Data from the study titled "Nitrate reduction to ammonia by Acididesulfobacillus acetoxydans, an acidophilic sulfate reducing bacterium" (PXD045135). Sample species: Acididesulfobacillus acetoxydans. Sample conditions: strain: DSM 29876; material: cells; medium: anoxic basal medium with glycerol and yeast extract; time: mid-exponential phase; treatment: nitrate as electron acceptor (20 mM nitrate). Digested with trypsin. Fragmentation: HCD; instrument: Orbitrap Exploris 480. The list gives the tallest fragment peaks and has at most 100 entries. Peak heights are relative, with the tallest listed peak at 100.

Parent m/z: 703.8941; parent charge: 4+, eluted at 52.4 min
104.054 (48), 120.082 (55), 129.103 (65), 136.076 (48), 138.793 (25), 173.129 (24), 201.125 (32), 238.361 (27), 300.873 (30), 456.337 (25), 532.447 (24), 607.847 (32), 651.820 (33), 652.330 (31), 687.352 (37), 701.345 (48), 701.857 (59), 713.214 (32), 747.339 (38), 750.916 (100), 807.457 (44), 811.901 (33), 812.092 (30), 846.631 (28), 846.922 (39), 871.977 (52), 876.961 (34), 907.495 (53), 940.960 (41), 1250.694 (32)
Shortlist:
1. SLNALNTATLAELSQALTALAEDRAVR | 60%
Precursor neutral mass: 2811.547 Da
Explained peaks: y11++ = 607.85, y14++ = 750.92, y15++ = 807.46, y16++ = 871.98, y17++ = 907.50, b2+ = 201.13, a2+ = 173.13